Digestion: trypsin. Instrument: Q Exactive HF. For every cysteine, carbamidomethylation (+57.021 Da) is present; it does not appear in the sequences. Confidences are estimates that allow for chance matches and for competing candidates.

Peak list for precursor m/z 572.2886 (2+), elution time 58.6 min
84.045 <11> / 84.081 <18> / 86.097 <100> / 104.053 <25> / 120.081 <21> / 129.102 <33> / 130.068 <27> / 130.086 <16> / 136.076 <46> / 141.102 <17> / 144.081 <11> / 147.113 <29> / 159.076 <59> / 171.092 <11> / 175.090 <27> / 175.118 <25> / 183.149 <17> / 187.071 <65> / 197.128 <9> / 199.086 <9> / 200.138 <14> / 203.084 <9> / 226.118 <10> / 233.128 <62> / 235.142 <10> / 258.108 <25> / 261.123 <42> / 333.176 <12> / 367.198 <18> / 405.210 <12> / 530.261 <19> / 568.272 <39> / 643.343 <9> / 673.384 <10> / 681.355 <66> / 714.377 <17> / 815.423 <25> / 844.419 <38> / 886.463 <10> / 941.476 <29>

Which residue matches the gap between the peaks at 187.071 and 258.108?
The step is 71.037; alanine (A) has residue mass 71.037 and matches it.

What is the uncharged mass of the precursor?
1142.563 Da, i.e. (m/z − 1.00728) × 2.

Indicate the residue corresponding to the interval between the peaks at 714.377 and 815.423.
Gap: 101.046 | Match: threonine (T) | Residue mass: 101.048

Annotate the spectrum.
- 86.097: imm(L/I)
- 187.071: b2
- 159.076: a2
- 136.076: imm(Y)
- 129.102: y1-H2O
- 147.113: y1
- 815.423: y7
- 258.108: b3
- 530.261: y4
- 367.198: y3
- 84.081: imm(K-NH3)
- 714.377: y6
- 130.086: y1-NH3
- 405.210: internal ALYG
- 886.463: y8
- 643.343: y5

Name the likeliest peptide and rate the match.
DAAATALYGYK - confident, 99%

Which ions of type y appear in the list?
y1, y3, y4, y5, y6, y7 and y8.

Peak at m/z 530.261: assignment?
The ion y4 accounts for m/z 530.261: the last 4 residues (YGYK), charge 1+.

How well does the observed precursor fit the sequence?
Error in ppm: +1.6 (calculated m/z 572.2877).

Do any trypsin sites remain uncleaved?
Zero missed sites.